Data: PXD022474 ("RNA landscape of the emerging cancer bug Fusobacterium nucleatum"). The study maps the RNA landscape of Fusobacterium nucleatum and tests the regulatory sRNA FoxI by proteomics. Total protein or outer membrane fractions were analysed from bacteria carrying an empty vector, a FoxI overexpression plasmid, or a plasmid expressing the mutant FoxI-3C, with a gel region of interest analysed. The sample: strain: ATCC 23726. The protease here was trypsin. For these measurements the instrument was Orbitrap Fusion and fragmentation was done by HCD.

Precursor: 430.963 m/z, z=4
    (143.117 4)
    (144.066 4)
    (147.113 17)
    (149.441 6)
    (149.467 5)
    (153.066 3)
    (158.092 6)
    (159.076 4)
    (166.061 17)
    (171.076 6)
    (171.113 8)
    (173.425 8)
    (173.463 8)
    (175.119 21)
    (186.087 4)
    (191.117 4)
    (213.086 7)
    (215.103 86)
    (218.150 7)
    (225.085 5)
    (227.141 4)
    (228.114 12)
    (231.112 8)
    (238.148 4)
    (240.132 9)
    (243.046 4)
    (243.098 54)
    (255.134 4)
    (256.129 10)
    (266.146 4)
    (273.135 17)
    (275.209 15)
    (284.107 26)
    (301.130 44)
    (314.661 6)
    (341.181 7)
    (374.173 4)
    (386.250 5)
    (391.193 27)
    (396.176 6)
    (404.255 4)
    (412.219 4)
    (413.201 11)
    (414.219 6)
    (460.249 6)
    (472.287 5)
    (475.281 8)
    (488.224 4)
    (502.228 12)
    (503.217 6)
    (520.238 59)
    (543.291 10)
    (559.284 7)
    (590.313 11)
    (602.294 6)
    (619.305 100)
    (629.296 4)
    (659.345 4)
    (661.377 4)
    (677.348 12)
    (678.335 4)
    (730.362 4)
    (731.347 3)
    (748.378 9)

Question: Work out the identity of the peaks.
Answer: 147.113 -> y1 +K, 275.209 -> y2 +K, 404.255 -> y3 +E, 238.148 -> y4++ +A, 590.313 -> y5 +D, 677.348 -> y6 +S, 748.378 -> y7 +A, 301.130 -> b2 +YH, 659.345 -> y6-H2O, 273.135 -> a2

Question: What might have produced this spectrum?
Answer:
1. YHPDKFANASDAEKK, probability 99%

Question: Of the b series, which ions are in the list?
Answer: b2.

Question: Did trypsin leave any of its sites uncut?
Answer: Missed cleavages: 2; C-terminal to K5 and K14.

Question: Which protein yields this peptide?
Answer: Chaperone protein DnaJ (dnaJ, Q8RH03), residues 32 to 46.

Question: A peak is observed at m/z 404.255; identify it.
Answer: The ion y3 gives the peak at m/z 404.255; it corresponds to the last 3 residues (EKK), charge 1+.